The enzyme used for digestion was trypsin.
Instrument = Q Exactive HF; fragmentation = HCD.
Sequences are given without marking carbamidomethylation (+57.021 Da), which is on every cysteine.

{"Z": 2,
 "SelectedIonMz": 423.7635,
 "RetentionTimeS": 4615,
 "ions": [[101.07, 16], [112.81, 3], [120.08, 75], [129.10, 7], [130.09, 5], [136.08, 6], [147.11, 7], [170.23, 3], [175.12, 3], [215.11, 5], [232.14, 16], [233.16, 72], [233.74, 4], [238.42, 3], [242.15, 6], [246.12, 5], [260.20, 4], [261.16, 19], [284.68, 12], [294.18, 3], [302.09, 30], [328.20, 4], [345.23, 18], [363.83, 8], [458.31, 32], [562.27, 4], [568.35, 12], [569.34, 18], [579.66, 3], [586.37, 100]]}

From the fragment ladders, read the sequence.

For the precursor at m/z 423.7635 in charge state 2+, the neutral mass is 845.512 Da.

From the C-terminus, the y series, with water plus one proton (19.018) as its origin:
y1 175.12: +156.10 = R
y2 232.14: +57.02 = G
y3 345.23: +113.09 = L/I
y4 458.31: +113.08 = L/I
y5 586.37: +128.06 = Q
Mass difference, last y ion to MH+: 260.15 = a gap consistent with F + L/I

Putting the steps together: (260.15 Da)QLLGR. This is not a full sequence. L stands for leucine or isoleucine, which have the same mass.

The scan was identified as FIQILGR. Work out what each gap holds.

FI accounts for the 260.15 gap (calc. 260.152).
Calculated mass 845.512 Da; observed 845.512 Da.

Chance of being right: 0.99
Interpreted peaks: 101.07 is imm Q | 120.08 is imm F | 175.12 is y1 | 215.11 is y2-NH3 | 232.14 is y2 | 233.16 is a2 | 242.15 is int(IQ) | 261.16 is b2 | 328.20 is y3-NH3 | 345.23 is y3 | 458.31 is y4 | 569.34 is y5-NH3 | 586.37 is y5